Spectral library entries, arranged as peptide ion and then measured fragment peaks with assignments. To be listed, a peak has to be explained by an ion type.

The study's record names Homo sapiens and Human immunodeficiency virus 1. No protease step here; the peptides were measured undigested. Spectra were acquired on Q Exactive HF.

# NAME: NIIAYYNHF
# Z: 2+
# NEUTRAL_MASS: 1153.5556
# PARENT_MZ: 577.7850
86.0966:100 = immonium L/I
200.1394:18 = a2
120.0810:18 = immonium F
136.0757:10 = immonium Y
228.1346:7 = b2
110.0714:6 = immonium H
166.0866:4 = y1
927.4362:4 = y7
303.1454:3 = y2
814.3518:3 = y6
341.2187:2 = b3
743.3157:2 = y5
P(correct): 0.95

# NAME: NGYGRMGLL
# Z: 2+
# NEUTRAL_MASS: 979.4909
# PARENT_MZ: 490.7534
86.0965:100 = immonium L/I
136.0757:62 = immonium Y
646.3702:47 = y6
132.1019:37 = y1
172.0715:20 = b2
809.4335:13 = y7
335.1345:10 = b3
866.4553:7 = y8
104.0530:4 = immonium M
318.1083:4 = b3-17
736.3175:4 = b7
719.2925:3 = b7-17
245.1859:3 = y2
849.4012:2 = b8
832.3745:2 = b8-17
360.1503:2 = b7-17^2+
589.3494:2 = y5
416.2000:1 = b8-18^2+
P(correct): 0.99

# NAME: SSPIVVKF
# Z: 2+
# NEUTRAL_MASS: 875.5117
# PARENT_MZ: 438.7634
702.4543:100 = y6
70.0652:49 = immonium P
183.1493:42 = internal PI-28
166.0861:34 = y1
147.0762:33 = a2
492.3178:33 = y4
120.0808:32 = immonium F
86.0965:28 = immonium L/I
211.1440:27 = internal PI
175.0714:24 = b2
310.2123:22 = internal PIV
294.1813:20 = y2
72.0808:13 = immonium V
605.4019:12 = y5
409.2807:11 = internal PIVV
393.2495:10 = y3
228.1706:9 = internal VK
84.0809:9 = immonium K-17
685.4269:5 = y6-17
537.3757:4 = internal PIVVK
327.2388:3 = internal VVK
385.2080:2 = b4
277.1544:1 = y2-17
213.1599:1 = internal IV
185.0920:1 = internal SP
272.1241:1 = b3
157.0970:1 = internal SP-28
357.2128:1 = a4
P(correct): 0.99

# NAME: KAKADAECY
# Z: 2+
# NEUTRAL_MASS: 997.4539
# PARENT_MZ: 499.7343
84.0812:100 = immonium K-17
182.0816:43 = y1
285.0906:24 = y2
136.0763:20 = immonium Y
200.1395:12 = b2
714.3806:8 = b7
102.0554:7 = immonium E
817.3882:6 = b8
84.0448:4 = immonium E-18
328.2356:4 = b3
183.1138:3 = b2-17
514.3002:3 = b5
585.3388:2 = b6
491.2234:2 = precursor-17^2+
P(correct): 0.99

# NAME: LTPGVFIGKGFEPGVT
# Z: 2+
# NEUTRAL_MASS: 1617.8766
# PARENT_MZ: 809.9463
373.2088:100 = y4
254.1500:89 = internal PGV
1404.7556:56 = y14
1151.6104:44 = y11
891.4575:44 = y9
401.2184:32 = internal PGVF
514.3027:29 = internal PGVFI
1004.5433:27 = y10
1246.6843:25 = b12
120.0810:14 = immonium F
187.1442:13 = a2
1386.7397:13 = y14-18
215.1391:12 = b2
355.1977:10 = y4-18
450.2710:9 = b5-18
1307.7026:9 = y13
219.1342:8 = y2
468.2821:8 = b5
834.4366:7 = y8
1133.5999:6 = y11-18
597.3405:5 = b6-18
571.3243:5 = internal PGVFIG
710.4241:5 = b7-18
728.4341:5 = b7
1250.6797:5 = y12
615.3510:4 = b6
1228.6737:4 = b12-18
1117.6418:4 = b11
502.2514:4 = y5
120.0658:4 = y1
744.4052:3 = y15-18^2+
369.2135:3 = b4
440.2869:3 = a5
873.4463:3 = y9-18
201.1237:3 = y2-18
986.5371:2 = y10-18
P(correct): 0.99